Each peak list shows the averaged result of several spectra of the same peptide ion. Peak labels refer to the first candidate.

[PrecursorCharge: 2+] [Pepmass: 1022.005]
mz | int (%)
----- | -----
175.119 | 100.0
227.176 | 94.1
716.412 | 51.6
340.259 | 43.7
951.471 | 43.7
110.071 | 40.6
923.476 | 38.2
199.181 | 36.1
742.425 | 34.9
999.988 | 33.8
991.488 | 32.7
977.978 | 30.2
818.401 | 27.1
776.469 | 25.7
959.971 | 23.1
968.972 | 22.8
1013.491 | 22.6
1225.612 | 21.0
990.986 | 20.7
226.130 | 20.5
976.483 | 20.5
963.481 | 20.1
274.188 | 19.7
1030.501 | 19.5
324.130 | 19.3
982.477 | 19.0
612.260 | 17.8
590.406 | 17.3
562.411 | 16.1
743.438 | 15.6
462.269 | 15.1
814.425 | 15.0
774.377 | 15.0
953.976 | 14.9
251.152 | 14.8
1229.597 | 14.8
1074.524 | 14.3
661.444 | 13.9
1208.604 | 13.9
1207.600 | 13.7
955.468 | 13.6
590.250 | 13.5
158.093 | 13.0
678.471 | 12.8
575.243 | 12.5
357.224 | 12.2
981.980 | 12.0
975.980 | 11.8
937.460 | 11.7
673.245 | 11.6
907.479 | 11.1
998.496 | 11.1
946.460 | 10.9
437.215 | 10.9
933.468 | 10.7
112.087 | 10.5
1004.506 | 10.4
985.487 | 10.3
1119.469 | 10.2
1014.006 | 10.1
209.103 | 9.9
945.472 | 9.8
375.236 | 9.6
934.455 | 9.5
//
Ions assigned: y1 +R 175.119, y2 +V 274.188, y3 +T 375.236, y4 +S 462.269, y9 963.481, y11 +HE 1229.597, b2 +IL 227.176, b3 +I 340.259, b5 +LH 590.406, b6 +A 661.444, b7 +D[+37.9559] 814.425, b8 +H 951.471, b10 +EQ 1208.604, y1-17 158.093, y3-18 357.224, y8-17 818.401, y9-18 945.472, y9-17 946.460, y10-18 1074.524, b8-18 933.468, a2 199.181, a5 562.411, precursor-17^2 1013.491, internal-HA 209.103, internal-LH 251.152, immonium H 110.071, immonium R-17 112.087, precursor-17^2 iso1 1014.006
Interpretation: ILILHADHEQNASTSTVR + a potassium ion in place of a proton (+37.956 Da) (site open)
Certainty: secure
Alternative assignments: none close
Taxon: Escherichia coli

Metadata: This sample is of Escherichia coli origin. Fragmentation = HCD.